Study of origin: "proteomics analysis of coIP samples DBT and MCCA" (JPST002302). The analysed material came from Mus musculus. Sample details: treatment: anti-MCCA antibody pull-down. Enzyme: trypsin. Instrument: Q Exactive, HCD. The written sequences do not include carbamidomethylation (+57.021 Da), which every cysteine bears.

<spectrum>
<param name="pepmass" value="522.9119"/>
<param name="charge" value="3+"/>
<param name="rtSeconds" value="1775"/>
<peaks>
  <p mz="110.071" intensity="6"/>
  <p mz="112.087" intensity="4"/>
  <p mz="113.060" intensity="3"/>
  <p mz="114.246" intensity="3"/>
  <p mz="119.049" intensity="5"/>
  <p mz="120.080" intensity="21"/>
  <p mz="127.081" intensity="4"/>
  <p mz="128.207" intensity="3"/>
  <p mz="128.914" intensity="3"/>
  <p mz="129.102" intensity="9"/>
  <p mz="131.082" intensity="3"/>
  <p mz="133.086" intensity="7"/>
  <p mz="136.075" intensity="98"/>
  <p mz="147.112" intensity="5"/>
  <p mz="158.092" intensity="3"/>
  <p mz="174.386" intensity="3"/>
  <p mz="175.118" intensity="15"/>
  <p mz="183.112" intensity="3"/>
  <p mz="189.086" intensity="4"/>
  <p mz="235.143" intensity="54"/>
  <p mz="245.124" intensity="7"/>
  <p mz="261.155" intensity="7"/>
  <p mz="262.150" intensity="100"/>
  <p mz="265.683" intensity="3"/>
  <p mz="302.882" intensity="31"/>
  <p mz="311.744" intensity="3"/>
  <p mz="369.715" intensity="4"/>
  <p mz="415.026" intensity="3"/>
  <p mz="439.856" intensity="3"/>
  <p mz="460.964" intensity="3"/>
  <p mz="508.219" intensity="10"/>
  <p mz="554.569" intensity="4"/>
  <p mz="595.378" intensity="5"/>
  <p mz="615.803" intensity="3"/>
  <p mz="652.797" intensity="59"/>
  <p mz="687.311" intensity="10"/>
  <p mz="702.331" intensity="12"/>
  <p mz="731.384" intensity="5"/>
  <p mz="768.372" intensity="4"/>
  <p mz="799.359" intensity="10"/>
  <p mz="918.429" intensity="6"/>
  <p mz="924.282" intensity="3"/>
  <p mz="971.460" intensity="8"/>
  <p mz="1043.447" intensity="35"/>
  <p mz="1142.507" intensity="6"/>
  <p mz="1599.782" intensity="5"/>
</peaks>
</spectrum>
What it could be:
  YVGAGTVEFIMDSR plus a sodium ion in place of a proton (+21.982 Da), site not determined (40%)
Assigned peaks:
112.087	immonium R-NH3
120.080	immonium F
136.075	immonium Y
158.092	y1-NH3
175.118	y1
235.143	a2
262.150	y2
508.219	y4
652.797	y12 2+
702.331	y13 2+
768.372	y6
799.359	b8